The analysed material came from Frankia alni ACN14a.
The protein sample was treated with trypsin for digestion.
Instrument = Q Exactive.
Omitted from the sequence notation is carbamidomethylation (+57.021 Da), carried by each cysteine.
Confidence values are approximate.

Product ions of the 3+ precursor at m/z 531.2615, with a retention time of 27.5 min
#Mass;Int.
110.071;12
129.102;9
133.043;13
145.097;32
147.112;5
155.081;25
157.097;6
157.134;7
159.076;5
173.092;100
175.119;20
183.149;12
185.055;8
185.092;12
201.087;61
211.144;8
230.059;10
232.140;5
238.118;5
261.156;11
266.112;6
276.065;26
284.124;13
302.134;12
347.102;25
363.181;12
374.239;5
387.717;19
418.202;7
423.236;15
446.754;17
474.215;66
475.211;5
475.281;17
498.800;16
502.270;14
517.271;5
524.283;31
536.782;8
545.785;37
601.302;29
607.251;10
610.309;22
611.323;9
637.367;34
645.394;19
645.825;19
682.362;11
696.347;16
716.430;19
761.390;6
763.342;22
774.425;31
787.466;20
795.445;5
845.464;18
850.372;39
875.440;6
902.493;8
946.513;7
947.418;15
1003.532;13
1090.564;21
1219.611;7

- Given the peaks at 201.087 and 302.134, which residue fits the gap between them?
  The gap comes to 101.047. The residue that fits is threonine (T), residue mass 101.048.

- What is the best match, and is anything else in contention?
  AETAESGTAHLTFTR
Certainty: 99%
Alternatives: none

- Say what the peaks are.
  110.071 [immonium H]; 159.076 [int. GT]; 173.092 [a2]; 175.119 [y1]; 201.087 [b2]; 284.124 [b3-H2O]; 302.134 [b3]; 387.717 [y6++]; 423.236 [y3]; 502.270 [y9++]; 524.283 [y4]; 536.782 [y10-H2O++]; 545.785 [y10++]; 601.302 [y11-H2O++]; 610.309 [y11++]; 637.367 [y5]; 645.825 [y12++]; 696.347 [y13++]; 774.425 [y6]; 845.464 [y7]; 946.513 [y8]; 1003.532 [y9]; 1090.564 [y10]; 1219.611 [y11]
Further peaks fit a co-eluting peptide: IPSGVEDGMR/2 at m/z 530.76, with 211.144 [b2]; 363.181 [y3]; 607.251 [y5]; 763.342 [y7]; 850.372 [y8]